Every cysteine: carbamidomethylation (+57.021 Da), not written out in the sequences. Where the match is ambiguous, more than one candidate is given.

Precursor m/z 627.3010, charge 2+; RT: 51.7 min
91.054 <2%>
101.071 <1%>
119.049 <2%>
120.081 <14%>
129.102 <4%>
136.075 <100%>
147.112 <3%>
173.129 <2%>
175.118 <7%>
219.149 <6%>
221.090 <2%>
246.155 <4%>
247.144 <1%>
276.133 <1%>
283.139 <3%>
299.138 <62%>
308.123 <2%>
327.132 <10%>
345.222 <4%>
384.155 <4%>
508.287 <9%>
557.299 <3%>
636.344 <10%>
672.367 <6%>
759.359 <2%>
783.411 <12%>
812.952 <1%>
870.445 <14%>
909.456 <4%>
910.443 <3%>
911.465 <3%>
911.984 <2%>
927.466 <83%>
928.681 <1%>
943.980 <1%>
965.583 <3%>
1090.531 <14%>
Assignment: YYGSFQYVAR
ID confidence: high, 99%
Elemental formula: C60H80N14O16
Precursor mass error: -0.2 ppm
Cleavages seen: 9 of 9
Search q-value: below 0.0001
Species: Nasonia vitripennis
Precursor neutral mass: 1252.587 Da
Peak identities:
101.071	Q immonium
120.081	F immonium
136.075	Y immonium
175.118	y1
221.090	internal YG
246.155	y2
276.133	internal FQ
299.138	a2
308.123	internal YGS
327.132	b2
345.222	y3
384.155	b3
508.287	y4
636.344	y5
783.411	y6
870.445	y7
909.456	y8-H2O
910.443	y8-NH3
927.466	y8
1090.531	y9

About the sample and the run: Species sampled: Nasonia vitripennis. The digestion used trypsin. Source instrument: Q Exactive HF.